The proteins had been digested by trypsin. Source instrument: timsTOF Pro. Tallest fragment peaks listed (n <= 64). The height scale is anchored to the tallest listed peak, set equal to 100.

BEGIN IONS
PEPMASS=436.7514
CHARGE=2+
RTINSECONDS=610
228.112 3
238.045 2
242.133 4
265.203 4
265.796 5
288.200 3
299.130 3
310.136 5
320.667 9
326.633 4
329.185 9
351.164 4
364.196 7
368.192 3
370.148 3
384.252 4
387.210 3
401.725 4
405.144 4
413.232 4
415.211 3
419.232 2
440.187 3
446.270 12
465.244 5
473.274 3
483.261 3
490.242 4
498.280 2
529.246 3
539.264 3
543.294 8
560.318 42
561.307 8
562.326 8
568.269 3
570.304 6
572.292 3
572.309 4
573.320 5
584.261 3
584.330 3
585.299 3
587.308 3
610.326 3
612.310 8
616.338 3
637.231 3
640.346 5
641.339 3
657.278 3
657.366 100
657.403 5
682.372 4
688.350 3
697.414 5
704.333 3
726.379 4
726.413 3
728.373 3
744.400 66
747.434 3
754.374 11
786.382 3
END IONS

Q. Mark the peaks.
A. 657.366 [y6], 744.400 [y7], 560.318 [y5], 446.270 [y4], 329.185 [y6 2+], 543.294 [y5-NH3], 364.196 [y7-NH3 2+], 640.346 [y6-NH3], 726.379 [y7-H2O], 568.269 [b6-NH3], 585.299 [b6], 288.200 [y2]

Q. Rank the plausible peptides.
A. KSPNGTIR (confidence 98%)

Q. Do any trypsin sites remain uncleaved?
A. 1 in total, after K1.